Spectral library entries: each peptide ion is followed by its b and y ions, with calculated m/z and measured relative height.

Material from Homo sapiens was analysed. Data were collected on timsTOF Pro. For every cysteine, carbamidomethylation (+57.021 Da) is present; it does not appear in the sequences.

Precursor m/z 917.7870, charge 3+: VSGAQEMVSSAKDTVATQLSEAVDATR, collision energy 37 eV
• 276.167 — 100.0 <y_2+>
• 347.204 — 71.1 <y_3+>
• 443.225 — 38.3 <b_5+>
• 462.231 — 60.9 <y_4+>
• 561.299 — 41.4 <y_5+>
• 572.267 — 66.4 <b_6+>
• 632.336 — 44.5 <y_6+>
• 703.308 — 36.7 <b_7+>
• 802.376 — 14.8 <b_8+>
• 848.411 — 96.9 <y_8+>
• 888.460 — 65.6 <y_17++>
• 895.933 — 50.8 <b_18++>
• 952.475 — 89.8 <b_19++>
• 961.495 — 42.2 <y_9+>
• 975.492 — 22.7 <y_19++>
• 1060.512 — 66.4 <b_21++>
• 1089.553 — 55.5 <y_10+>
• 1090.547 — 52.3 <y_21++>
• 1155.068 — 77.3 <y_22++>
• 1190.601 — 41.4 <y_11+>
• 1238.597 — 21.1 <b_25++>
• 1254.616 — 40.6 <y_24++>
• 1261.638 — 35.2 <y_12+>

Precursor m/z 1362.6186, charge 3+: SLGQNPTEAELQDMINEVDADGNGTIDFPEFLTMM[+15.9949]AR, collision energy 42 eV
• 393.191 — 100.0 <y_3+>
• 500.246 — 49.4 <b_5+>
• 524.232 — 47.5 <y_4+>
• 556.267 — 52.5 <y_9++>
• 625.280 — 51.9 <y_5+>
• 629.802 — 83.9 <y_10++>
• 738.364 — 36.4 <y_6+>
• 743.857 — 41.4 <y_12++>
• 822.892 — 35.2 <y_14++>
• 827.389 — 42.6 <b_8+>
• 885.432 — 19.1 <y_7+>
• 898.427 — 15.4 <b_9+>
• 908.424 — 58.0 <y_16++>
• 1001.456 — 59.3 <y_18++>
• 1027.469 — 55.6 <b_10+>
• 1058.969 — 47.5 <y_19++>
• 1108.504 — 26.5 <y_20++>
• 1111.527 — 45.1 <y_9+>
• 1140.553 — 13.6 <b_11+>
• 1230.046 — 45.7 <y_22++>
• 1258.596 — 5.6 <y_10+>
• 1373.623 — 52.5 <y_11+>
• 1383.639 — 25.9 <b_13+>
• 1486.707 — 6.2 <y_12+>
• 1587.755 — 7.4 <y_13+>
• 1594.715 — 12.3 <y_28++>
• 1644.776 — 16.7 <y_14+>

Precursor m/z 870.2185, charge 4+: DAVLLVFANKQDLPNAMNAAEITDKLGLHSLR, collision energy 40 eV
• 286.140 — 20.7 <b_3+>
• 399.224 — 79.9 <b_4+>
• 462.293 — 76.6 <y_8++>
• 512.294 — 83.2 <y_4+>
• 512.308 — 46.2 <b_5+>
• 570.330 — 76.6 <y_10++>
• 611.376 — 37.5 <b_6+>
• 625.378 — 23.4 <y_5+>
• 682.399 — 27.7 <y_6+>
• 762.925 — 44.0 <b_14++>
• 819.452 — 25.0 <y_15++>
• 819.946 — 57.1 <b_15++>
• 884.972 — 40.8 <y_16++>
• 920.491 — 54.9 <y_17++>
• 920.985 — 42.4 <b_17++>
• 978.006 — 28.8 <b_18++>
• 1013.525 — 100.0 <b_19++>
• 1026.039 — 60.3 <y_19++>
• 1139.653 — 4.9 <y_10+>
• 1427.789 — 17.9 <b_13+>

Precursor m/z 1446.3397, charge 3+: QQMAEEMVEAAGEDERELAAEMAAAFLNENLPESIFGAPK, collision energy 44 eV
• 244.166 — 54.8 <y_2+>
• 315.203 — 67.7 <y_3+>
• 372.224 — 86.3 <y_4+>
• 519.293 — 50.0 <y_5+>
• 588.245 — 68.6 <b_5+>
• 632.377 — 47.6 <y_6+>
• 719.409 — 38.7 <y_7+>
• 848.328 — 62.9 <b_7+>
• 945.504 — 100.0 <y_9+>
• 1059.459 — 55.7 <b_19++>
• 1076.439 — 26.6 <b_9+>
• 1094.978 — 24.2 <b_20++>
• 1159.499 — 66.9 <b_21++>
• 1172.631 — 29.8 <y_11+>
• 1218.513 — 49.2 <b_11+>
• 1301.674 — 36.3 <y_12+>
• 1331.575 — 81.4 <b_25++>
• 1405.109 — 58.9 <b_26++>
• 1415.717 — 59.7 <y_13+>
• 1560.253 — 92.7 <y_29++>

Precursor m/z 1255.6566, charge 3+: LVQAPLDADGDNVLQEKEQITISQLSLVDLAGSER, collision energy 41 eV
• 341.218 — 100.0 <b_3+>
• 412.255 — 52.0 <b_4+>
• 519.252 — 28.3 <y_5+>
• 747.363 — 48.0 <y_7+>
• 968.487 — 77.9 <b_18++>
• 1046.548 — 27.6 <y_10+>
• 1089.058 — 46.5 <b_20++>
• 1108.592 — 73.2 <y_20++>
• 1209.575 — 50.4 <b_12+>
• 1303.669 — 85.1 <b_24++>
• 1335.719 — 90.5 <y_24++>
• 1374.722 — 49.6 <y_13+>